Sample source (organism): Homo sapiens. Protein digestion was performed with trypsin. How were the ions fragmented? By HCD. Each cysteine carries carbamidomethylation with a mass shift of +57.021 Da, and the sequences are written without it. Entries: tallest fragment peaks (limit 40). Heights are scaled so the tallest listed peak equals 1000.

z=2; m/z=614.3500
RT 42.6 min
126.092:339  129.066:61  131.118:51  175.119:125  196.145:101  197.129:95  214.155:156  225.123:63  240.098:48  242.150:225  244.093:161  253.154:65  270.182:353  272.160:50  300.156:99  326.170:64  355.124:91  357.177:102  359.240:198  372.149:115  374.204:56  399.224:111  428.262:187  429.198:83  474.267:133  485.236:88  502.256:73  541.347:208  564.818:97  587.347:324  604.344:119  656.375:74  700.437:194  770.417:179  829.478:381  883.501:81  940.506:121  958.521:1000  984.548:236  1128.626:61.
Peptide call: [+42.0106]-VKEEIIDAIR
Match confidence: strong
Not ruled out: VK[+42.0106]EEIIDAIR (very weak)
The peaks do not settle the modification site.
Molecular formula: C54H94N14O18
Theoretical neutral mass: 1226.6871 Da
Intensity explained: 49%
Organism: Homo sapiens
Observed mass: 1226.685 Da
Order taken from the database: V1-K2
Assigned peaks (first sequence): y1 (175.119), b2-NH3 (253.154), b2 (270.182), internal IDA (300.156), y3 (359.240), b3 (399.224), y4 (474.267), y5 (587.347), y6 (700.437), y7 (829.478), b8 (940.506), y8 (958.521)